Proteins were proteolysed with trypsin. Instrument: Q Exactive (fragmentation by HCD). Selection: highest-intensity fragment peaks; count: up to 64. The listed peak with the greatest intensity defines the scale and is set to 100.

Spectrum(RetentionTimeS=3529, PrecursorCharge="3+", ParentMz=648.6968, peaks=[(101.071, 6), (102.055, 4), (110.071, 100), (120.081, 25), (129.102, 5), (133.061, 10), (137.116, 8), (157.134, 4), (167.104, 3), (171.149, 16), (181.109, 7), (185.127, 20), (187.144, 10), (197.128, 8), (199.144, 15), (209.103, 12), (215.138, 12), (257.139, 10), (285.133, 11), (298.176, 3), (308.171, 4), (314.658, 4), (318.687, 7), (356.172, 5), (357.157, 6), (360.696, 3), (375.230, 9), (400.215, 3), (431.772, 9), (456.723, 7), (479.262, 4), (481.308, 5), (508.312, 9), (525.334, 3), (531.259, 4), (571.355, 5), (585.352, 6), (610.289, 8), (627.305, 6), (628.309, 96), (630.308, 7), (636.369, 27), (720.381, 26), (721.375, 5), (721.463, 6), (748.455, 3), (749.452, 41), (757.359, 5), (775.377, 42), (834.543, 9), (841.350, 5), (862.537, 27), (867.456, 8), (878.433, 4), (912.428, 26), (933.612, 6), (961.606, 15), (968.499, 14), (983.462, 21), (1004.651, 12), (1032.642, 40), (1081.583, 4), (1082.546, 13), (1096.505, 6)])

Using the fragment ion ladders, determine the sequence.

A neutral mass of 1943.069 Da follows from the precursor at m/z 648.6968 with charge 3+.

y series, read from the C-terminus, beginning at water plus a proton (19.018):
y1 185.127: +166.109 = R(+10.01)
y3 400.215: +215.088 = possibly N + T, or Q + S (order not shown)
y4 531.259: +131.044 = M
y5 628.309: +97.050 = P
y6 775.377: +147.068 = F
y7 912.428: +137.051 = H
y8 983.462: +71.034 = A
y9 1082.546: +99.084 = V
From the last y ion to the intact peptide (MH+): 861.53 = an open gap

b series from the N-terminal end, starting value H+ (1.007):
b(n) 508.312: +507.305 = an open gap
b(n) 636.369: +128.057 = Q
b(n) 749.452: +113.083 = L/I
b(n) 862.537: +113.085 = L/I
b(n) 961.606: +99.069 = V
b(n) 1032.642: +71.036 = A

Together the steps give <gap 507.305>QLLVAHFPM<gap 215.088>R[Label:13C(6)15N(4)], with each open stretch written as its mass. L is written for L/I.

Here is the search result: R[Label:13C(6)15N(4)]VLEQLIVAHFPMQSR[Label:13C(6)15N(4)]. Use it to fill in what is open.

507.305: R[Label:13C(6)15N(4)]VLE, 507.304 by calculation
215.088: QS, 215.091 by calculation
The peptide's calculated mass is 1943.068 Da.

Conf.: confident
Fragment annotation: 185.127 y1; 400.215 y3; 531.259 y4; 628.309 y5; 314.658 y5++; 775.377 y6; 912.428 y7; 456.723 y7++; 983.462 y8; 1082.546 y9; 508.312 b4; 636.369 b5; 318.687 b5++; 749.452 b6; 375.230 b6++; 862.537 b7; 431.772 b7++; 961.606 b8; 481.308 b8++; 1032.642 b9; 585.352 b10++; 757.359 y6-H2O; 721.463 a6; 834.543 a7; 933.612 a8; 1004.651 a9; 181.109 internal AH-CO; 209.103 internal AH; 257.139 internal HF-CO; 285.133 internal HF; 308.171 internal VAH; 356.172 internal AHF; 357.157 internal PMQ; 101.071 imm. Q; 102.055 imm. E; 110.071 imm. H; 120.081 imm. F